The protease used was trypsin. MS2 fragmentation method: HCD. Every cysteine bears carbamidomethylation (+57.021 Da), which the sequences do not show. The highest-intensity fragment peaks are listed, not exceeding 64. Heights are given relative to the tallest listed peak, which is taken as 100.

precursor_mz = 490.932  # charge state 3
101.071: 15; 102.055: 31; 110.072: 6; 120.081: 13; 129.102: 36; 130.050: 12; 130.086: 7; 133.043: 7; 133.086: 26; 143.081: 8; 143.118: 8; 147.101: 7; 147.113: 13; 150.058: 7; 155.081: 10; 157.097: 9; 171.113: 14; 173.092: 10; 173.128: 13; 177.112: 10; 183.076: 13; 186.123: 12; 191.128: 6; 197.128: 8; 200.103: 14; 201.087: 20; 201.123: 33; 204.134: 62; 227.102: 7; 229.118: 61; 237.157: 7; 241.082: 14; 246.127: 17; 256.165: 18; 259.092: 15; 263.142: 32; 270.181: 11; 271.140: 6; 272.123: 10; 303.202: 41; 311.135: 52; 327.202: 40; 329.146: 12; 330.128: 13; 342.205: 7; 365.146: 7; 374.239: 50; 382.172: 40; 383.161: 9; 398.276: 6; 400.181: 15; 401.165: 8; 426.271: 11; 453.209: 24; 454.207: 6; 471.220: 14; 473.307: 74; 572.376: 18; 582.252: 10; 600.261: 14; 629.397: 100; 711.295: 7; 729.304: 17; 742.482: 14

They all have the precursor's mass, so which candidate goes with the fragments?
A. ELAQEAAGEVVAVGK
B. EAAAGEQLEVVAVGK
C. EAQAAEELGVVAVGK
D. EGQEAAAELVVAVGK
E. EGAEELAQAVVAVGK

C.

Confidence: very strong
Peak assignments: 101.071 -> immonium Q, 102.055 -> a1, 129.102 -> y1-H2O, 130.086 -> y1-NH3, 143.081 -> AA internal, 143.118 -> LG-CO internal, 147.113 -> y1, 157.097 -> GV internal, 171.113 -> LG internal, 173.092 -> a2, 183.076 -> b2-H2O, 186.123 -> y2-H2O, 200.103 -> AQ internal, 201.087 -> b2, 204.134 -> y2, 237.157 -> y5++, 241.082 -> EE-H2O internal, 256.165 -> GVV internal, 259.092 -> EE internal, 270.181 -> LGV internal, 271.140 -> AQA internal, 272.123 -> AAE internal, 303.202 -> y3, 311.135 -> b3-H2O, 327.202 -> GVVA internal, 329.146 -> b3, 330.128 -> AEE internal, 374.239 -> y4, 382.172 -> b4-H2O, 400.181 -> b4, 401.165 -> AAEE internal, 453.209 -> b5-H2O, 471.220 -> b5, 473.307 -> y5, 572.376 -> y6, 582.252 -> b6-H2O, 600.261 -> b6, 629.397 -> y7, 711.295 -> b7-H2O, 729.304 -> b7, 742.482 -> y8